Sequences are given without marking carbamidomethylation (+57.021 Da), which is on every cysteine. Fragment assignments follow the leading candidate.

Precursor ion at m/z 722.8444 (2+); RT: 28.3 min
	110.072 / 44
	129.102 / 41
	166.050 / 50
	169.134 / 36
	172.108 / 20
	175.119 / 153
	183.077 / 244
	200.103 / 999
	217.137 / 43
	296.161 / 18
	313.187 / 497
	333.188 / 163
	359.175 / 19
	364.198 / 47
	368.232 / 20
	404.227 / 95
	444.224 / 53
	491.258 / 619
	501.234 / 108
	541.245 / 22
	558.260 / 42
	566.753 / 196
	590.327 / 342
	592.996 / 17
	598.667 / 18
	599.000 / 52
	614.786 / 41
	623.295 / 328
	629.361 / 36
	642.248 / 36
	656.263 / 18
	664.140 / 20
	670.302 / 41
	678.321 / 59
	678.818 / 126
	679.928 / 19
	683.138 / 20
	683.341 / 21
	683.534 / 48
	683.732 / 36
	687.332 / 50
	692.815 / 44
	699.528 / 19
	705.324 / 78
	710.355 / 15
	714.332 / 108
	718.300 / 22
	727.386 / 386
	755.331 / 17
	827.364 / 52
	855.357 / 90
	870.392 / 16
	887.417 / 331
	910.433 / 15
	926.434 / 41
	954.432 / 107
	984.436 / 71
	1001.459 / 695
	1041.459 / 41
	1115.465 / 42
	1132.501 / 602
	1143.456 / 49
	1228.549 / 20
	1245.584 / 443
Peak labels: {"175.119": "y1 +R", "333.188": "y3 +GT", "404.227": "y4 +A", "491.258": "y5 +S", "590.327": "y6 +V", "727.386": "y7 +H", "364.198": "y7++", "887.417": "y8 +C", "1001.459": "y9 +N", "501.234": "y9++", "1132.501": "y10 +M", "566.753": "y10++", "1245.584": "y11 +L", "623.295": "y11++", "687.332": "y12++ +Q", "200.103": "b2 +AQ", "313.187": "b3 +L", "444.224": "b4 +M", "718.300": "b6 +NC", "855.357": "b7 +H", "954.432": "b8 +V", "1041.459": "b9 +S", "710.355": "y7-NH3", "870.392": "y8-NH3", "984.436": "y9-NH3", "1115.465": "y10-NH3", "1228.549": "y11-NH3", "614.786": "y11-NH3++", "678.321": "y12-H2O++", "678.818": "y12-NH3++", "183.077": "b2-NH3", "296.161": "b3-NH3", "541.245": "b5-NH3", "172.108": "a2", "827.364": "a7", "926.434": "a8", "714.332": "precursor-NH3++", "359.175": "int(LMN)", "110.072": "imm. H"}
Proposed peptide: AQLMNCHVSAGTR
Certainty: firm
Modified residues: only the fixed ones
Molecular formula: C57H97N21O19S2
Precursor error: +2.2 ppm
Protein: Nucleus accumbens-associated protein 1 (NACC1, Q96RE7)
Species: Homo sapiens
Stretches of unproven order: G11-T12

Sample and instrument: Organism(s): Homo sapiens. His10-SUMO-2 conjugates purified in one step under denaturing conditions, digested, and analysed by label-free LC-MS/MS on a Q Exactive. The sample: strain: U2OS; treatment: hydroxyurea; time: 2 h; extract: His10-SUMO-2 conjugate purification (denaturing). The enzyme used for digestion was trypsin. Fragment ions were generated by HCD.